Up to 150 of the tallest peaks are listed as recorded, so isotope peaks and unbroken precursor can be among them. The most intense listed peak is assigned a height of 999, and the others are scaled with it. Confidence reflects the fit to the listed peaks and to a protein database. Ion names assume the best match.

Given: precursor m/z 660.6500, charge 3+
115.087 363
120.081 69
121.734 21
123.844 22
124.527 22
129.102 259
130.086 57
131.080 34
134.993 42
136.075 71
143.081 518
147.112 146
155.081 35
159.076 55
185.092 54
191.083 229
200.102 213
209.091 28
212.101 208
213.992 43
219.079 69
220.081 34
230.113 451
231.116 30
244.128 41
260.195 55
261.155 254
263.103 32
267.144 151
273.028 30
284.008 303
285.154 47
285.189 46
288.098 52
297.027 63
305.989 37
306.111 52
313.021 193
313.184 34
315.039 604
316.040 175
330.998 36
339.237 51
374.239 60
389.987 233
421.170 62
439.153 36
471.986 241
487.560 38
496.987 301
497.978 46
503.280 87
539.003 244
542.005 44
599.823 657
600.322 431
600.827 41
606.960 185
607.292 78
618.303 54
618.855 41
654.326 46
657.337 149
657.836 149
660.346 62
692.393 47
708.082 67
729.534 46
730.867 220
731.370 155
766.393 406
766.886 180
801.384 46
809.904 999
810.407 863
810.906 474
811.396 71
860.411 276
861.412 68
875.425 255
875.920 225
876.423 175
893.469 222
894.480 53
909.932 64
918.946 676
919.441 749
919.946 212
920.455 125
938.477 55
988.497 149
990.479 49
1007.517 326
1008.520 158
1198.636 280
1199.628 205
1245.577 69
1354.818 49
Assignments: 147.112 (y1+), 261.155 (y2+), 131.080 (y2++), 374.239 (y3+), 503.280 (y4+), 618.303 (y5+), 860.411 (y7+), 988.497 (y8+), 1198.636 (y10+), 599.823 (y10++), 657.337 (y11++), 730.867 (y12++), 766.393 (y13++), 809.904 (y14++), 875.425 (y15++), 918.946 (y16++), 143.081 (b2+), 230.113 (b3+), 129.102 (y1-H2O+), 130.086 (y1-NH3+), 244.128 (y2-NH3+), 801.384 (y14-NH3++), 909.932 (y16-H2O++), 212.101 (b3-H2O+), 115.087 (a2+), 159.076 (internal AS), 191.083 (internal SM-CO), 219.079 (internal SM), 263.103 (internal FD), 288.098 (internal SMS-H2O), 306.111 (internal SMS), 339.237 (internal PLK), 421.170 (internal SAFD), 120.081 (immonium F), 231.116 (b3+ isotope), 600.322 (y10++ isotope), 600.827 (y10++ 2nd isotope), 657.836 (y11++ isotope), 731.370 (y12++ isotope), 810.407 (y14++ isotope), 810.906 (y14++ 2nd isotope), 861.412 (y7+ isotope), 875.920 (y15++ isotope), 876.423 (y15++ 2nd isotope), 919.441 (y16++ isotope), 919.946 (y16++ 2nd isotope), 920.455 (y16++ 3rd isotope)
Suggested sequence: AASMSAFDPLKNQDEINK isolated at M+1
Posterior probability: 90%
Modified residues: none | Molecular formula: C84H135N23O30S | Explained intensity: 67% | Cleavages seen: 14 of 17 | From protein: Protein TFG (TFG, Q92734) | Residues: 162-179 | Precursor neutral mass: 1978.928 Da (M+1 peak)

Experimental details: The analysed material came from Homo sapiens. Tandem mass spectra were obtained by HCD.